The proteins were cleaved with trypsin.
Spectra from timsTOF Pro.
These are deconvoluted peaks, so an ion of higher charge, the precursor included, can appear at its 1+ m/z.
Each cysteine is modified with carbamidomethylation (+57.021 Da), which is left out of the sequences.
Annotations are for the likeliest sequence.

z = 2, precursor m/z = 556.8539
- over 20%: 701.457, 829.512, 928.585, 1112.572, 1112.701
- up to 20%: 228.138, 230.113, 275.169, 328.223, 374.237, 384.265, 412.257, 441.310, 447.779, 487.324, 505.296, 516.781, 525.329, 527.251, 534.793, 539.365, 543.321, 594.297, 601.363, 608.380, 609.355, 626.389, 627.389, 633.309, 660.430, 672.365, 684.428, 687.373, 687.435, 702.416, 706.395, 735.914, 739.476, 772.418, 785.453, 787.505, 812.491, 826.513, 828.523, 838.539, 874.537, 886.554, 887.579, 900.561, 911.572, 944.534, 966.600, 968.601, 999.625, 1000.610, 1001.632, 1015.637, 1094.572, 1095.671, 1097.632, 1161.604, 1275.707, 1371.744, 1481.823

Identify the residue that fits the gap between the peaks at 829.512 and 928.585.
Difference 99.073, in line with valine (V) (residue mass 99.068).

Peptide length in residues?
It contains 9 residues.

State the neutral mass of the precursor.
1111.693 Da, the result of (m/z minus 1.00728) times 2.

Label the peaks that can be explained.
m/z 275.17: y2 +QK
m/z 374.24: y3 +V
m/z 487.32: y4 +L
m/z 701.46: y5 +K(hib)
m/z 829.51: y6 +Q
m/z 928.59: y7 +V
m/z 999.63: y8 +A
m/z 412.26: b4
m/z 626.39: b5 +K(hib)
m/z 739.48: b6 +L
m/z 838.54: b7 +V
m/z 966.60: b8 +Q
m/z 684.43: y5-NH3
m/z 812.49: y6-NH3
m/z 608.38: b5-H2O
m/z 609.36: b5-NH3
m/z 1112.70: prec

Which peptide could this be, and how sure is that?
1. LAVQK(hib)LVQK | probable

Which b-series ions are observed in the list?
b4, b5, b6, b7 and b8.

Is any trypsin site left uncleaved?
No, none.